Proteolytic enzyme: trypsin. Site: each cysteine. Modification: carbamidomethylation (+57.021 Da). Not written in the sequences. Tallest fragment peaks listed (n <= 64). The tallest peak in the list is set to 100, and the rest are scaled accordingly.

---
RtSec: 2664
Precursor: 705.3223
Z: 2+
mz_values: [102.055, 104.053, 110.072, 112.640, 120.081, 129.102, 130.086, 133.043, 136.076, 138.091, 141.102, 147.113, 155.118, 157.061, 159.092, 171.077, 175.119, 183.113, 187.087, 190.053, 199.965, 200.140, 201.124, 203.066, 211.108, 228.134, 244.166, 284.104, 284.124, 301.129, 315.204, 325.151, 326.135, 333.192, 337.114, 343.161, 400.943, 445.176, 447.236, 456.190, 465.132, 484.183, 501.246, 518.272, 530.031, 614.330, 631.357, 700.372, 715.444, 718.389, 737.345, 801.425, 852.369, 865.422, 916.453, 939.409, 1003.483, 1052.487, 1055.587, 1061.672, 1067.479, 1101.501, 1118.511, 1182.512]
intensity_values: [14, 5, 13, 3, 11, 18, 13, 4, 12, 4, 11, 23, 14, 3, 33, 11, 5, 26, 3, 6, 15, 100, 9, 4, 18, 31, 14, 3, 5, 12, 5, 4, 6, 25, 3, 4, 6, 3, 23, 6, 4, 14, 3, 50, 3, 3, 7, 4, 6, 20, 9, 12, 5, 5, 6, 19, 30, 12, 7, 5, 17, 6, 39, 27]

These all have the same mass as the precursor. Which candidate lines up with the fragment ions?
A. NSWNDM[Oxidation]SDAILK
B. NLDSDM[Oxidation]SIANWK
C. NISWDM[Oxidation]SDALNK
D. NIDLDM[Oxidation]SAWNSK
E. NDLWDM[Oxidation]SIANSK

B, that is, NLDSDM[Oxidation]SIANWK.

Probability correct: 99%
Labelled peaks: 104.05 -> M immonium; 129.10 -> y1-H2O; 130.09 -> y1-NH3; 147.11 -> y1; 159.09 -> W immonium; 183.11 -> SI-H2O internal; 200.14 -> a2; 201.12 -> SI internal; 203.07 -> DS internal; 211.11 -> b2-NH3; 228.13 -> b2; 301.13 -> NW internal; 325.15 -> b3-H2O; 326.14 -> b3-NH3; 333.19 -> y2; 343.16 -> b3; 447.24 -> y3; 465.13 -> DSDM[Oxidation] internal; 501.25 -> y4-NH3; 518.27 -> y4; 614.33 -> y5-NH3; 631.36 -> y5; 700.37 -> y6-H2O; 718.39 -> y6; 801.43 -> y7-CH4SO; 865.42 -> y7; 916.45 -> y8-CH4SO; 1003.48 -> y9-CH4SO; 1067.48 -> y9; 1118.51 -> y10-CH4SO; 1182.51 -> y10